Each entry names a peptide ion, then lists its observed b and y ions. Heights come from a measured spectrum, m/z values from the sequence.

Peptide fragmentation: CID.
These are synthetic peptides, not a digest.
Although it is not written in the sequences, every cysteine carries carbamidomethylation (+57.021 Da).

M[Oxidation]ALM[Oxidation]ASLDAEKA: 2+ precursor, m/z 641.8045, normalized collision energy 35
* 218.150	22 y2
* 219.080	26 b2
* 332.164	40 b3
* 347.193	10 y3
* 367.190	4 y7++
* 418.230	29 y4
* 476.226	4 y9++
* 479.199	33 b4
* 532.768	19 y10++
* 533.257	60 y5
* 550.236	31 b5
* 568.287	5 y11++
* 597.281	67 b11++
* 646.341	4 y6
* 733.373	48 y7
* 750.352	21 b7
* 804.410	75 y8
* 865.379	29 b8
* 936.417	17 b9
* 951.445	100 y9
* 1064.529	41 y10
* 1065.459	98 b10
* 1135.566	3 y11
* 1193.554	1 b11

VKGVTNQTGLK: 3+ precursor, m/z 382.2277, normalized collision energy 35
* 114.589	1 b2++
* 130.602	6 y2++
* 143.100	1 b3++
* 159.113	1 y3++
* 192.634	1 b4++
* 209.637	2 y4++
* 243.158	1 b5++
* 285.192	2 b3
* 300.179	21 b6++
* 381.211	1 y7++
* 384.261	14 b4
* 414.732	30 b8++
* 418.266	100 y4
* 430.745	1 y8++
* 443.243	4 b9++
* 459.256	34 y9++
* 485.308	22 b5
* 499.785	6 b10++
* 523.304	43 y10++
* 546.325	49 y5
* 599.351	14 b6
* 660.367	15 y6
* 727.410	5 b7
* 761.415	3 y7
* 828.457	1 b8
* 885.479	1 b9
* 917.505	1 y9

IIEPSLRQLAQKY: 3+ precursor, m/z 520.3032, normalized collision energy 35
* 182.081	1 y1
* 219.621	1 y3++
* 227.175	30 b2
* 255.140	1 y4++
* 310.176	1 y2
* 311.682	1 y5++
* 356.218	11 b3
* 375.711	1 y6++
* 405.248	1 b7++
* 438.235	1 y3
* 453.761	2 y7++
* 469.277	1 b8++
* 509.272	3 y4
* 510.303	1 y8++
* 540.303	1 b5
* 553.819	2 y9++
* 561.338	1 b10++
* 622.356	1 y5
* 625.367	1 b11++
* 653.387	1 b6
* 666.867	100 y11++
* 689.414	2 b12++
* 723.409	30 y12++
* 750.414	1 y6
* 809.488	1 b7
* 906.516	1 y7
* 937.547	1 b8
* 1019.600	1 y8
* 1050.631	1 b9
* 1106.632	1 y9
* 1121.668	1 b10
* 1203.684	1 y10
* 1249.726	1 b11
* 1445.811	1 y12

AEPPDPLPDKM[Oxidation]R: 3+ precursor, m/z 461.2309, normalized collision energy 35
* 175.119	1 y1
* 201.087	11 b2
* 225.628	1 y3++
* 283.142	1 y4++
* 298.140	1 b3
* 322.154	1 y2
* 331.668	1 y5++
* 388.210	1 y6++
* 436.737	8 y7++
* 450.249	1 y3
* 494.250	1 y8++
* 510.219	1 b5
* 542.776	2 y9++
* 565.276	1 y4
* 591.303	100 y10++
* 604.287	1 b11++
* 607.272	1 b6
* 662.329	1 y5
* 720.356	1 b7
* 775.413	1 y6
* 817.409	1 b8
* 872.466	1 y7
* 932.436	1 b9

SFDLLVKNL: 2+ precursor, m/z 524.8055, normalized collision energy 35
* 235.108	16 b2
* 237.158	1 y4++
* 246.145	34 y2
* 350.135	32 b3
* 350.242	32 y6++
* 374.240	86 y3
* 402.237	4 b7++
* 407.755	2 y7++
* 459.258	45 b8++
* 463.219	27 b4
* 473.308	100 y4
* 481.289	10 y8++
* 576.303	53 b5
* 586.392	56 y5
* 675.371	77 b6
* 699.476	18 y6
* 803.466	28 b7
* 814.503	47 y7
* 917.509	26 b8
* 961.572	1 y8

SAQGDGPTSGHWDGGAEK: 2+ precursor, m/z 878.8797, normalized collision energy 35
* 276.155	3 y2
* 287.135	2 b3
* 344.156	4 b4
* 347.193	4 y3
* 404.214	4 y4
* 459.183	16 b5
* 461.235	47 y5
* 498.212	3 b11++
* 516.205	4 b6
* 522.231	3 y10++
* 572.755	1 y11++
* 576.262	32 y6
* 591.252	3 b12++
* 613.258	1 b7
* 621.281	5 y12++
* 648.766	1 b13++
* 649.792	65 y13++
* 677.276	2 b14++
* 707.305	11 y14++
* 714.305	8 b8
* 735.816	28 y15++
* 741.306	5 b16++
* 762.342	42 y7
* 799.845	7 y16++
* 801.337	10 b9
* 805.827	10 b17++
* 835.364	20 y17++
* 858.359	8 b10
* 899.401	14 y8
* 956.422	48 y9
* 995.418	30 b11
* 1043.454	32 y10
* 1144.502	7 y11
* 1181.497	21 b12
* 1241.555	33 y12
* 1296.524	52 b13
* 1298.576	100 y13
* 1353.545	7 b14
* 1410.567	4 b15
* 1413.603	11 y14
* 1470.624	23 y15
* 1481.604	8 b16
* 1598.683	1 y16
* 1610.647	9 b17

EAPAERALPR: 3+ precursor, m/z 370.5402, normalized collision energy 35
* 136.589	1 y2++
* 175.119	1 y1
* 193.132	1 y3++
* 201.087	3 b2
* 228.650	1 y4++
* 272.172	100 y2
* 298.140	6 b3
* 306.701	28 y5++
* 363.182	1 b7++
* 371.222	4 y6++
* 385.256	5 y3
* 406.741	23 y7++
* 419.725	1 b8++
* 455.267	52 y8++
* 456.293	9 y4
* 468.251	1 b9++
* 490.785	1 y9++
* 498.219	1 b5
* 612.394	1 y5
* 725.358	1 b7